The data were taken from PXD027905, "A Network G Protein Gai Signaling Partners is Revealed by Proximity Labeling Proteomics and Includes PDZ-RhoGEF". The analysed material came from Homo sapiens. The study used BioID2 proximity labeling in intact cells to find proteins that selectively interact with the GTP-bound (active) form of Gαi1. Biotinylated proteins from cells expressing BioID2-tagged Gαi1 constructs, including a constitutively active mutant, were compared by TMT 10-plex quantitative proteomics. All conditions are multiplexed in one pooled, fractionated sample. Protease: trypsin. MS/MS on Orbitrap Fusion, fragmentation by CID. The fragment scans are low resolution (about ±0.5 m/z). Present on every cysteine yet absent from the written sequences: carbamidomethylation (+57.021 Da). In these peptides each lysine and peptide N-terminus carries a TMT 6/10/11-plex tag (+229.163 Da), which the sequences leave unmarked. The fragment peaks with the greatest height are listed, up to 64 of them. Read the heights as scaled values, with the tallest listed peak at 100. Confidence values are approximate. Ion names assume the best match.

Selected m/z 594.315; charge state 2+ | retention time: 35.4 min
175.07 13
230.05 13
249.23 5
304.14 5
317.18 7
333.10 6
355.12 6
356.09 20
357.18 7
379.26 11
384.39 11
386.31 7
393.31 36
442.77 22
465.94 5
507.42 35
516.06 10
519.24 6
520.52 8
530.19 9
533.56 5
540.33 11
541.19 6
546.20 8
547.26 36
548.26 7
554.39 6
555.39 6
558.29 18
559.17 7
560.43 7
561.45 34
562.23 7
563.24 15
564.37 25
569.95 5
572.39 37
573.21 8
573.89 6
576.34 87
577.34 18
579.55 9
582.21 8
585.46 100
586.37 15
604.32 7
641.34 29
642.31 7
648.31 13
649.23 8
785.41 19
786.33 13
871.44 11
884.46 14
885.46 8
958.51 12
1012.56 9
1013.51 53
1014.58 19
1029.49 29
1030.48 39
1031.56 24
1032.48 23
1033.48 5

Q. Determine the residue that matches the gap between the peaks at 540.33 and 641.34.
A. gap=101.01; residue=threonine (T); residue mass=101.05

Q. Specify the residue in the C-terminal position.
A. R = arginine.

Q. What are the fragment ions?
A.
y1 +R 175.07
y2 +E 304.14
y4 +HV 540.33
y5 +T 641.34
y7 +TE 871.44
b1 +S 317.18
b3 +TE 547.26
b4 +T 648.31
b5 +H 785.41
b5++ 393.31
b6 +V 884.46
b6++ 442.77
b7 +E 1013.51
b7++ 507.42
a3 519.24
precursor-H2O++ 585.46
b3 isotope 548.26
y5 isotope 642.31
b5 isotope 786.33
b6 isotope 885.46
b7 isotope 1014.58

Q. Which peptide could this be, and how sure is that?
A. STETHVER (firm, 98%)

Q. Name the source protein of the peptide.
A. Tyrosine-protein phosphatase non-receptor type 23 (PTPN23, Q9H3S7), residues 1325 to 1332.

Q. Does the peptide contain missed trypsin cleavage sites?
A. No, none.

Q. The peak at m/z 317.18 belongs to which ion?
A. m/z 317.18, ion b1, the first residue (S), charge 1+.

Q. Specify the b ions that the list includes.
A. b1, b3, b4, b5, b6 and b7.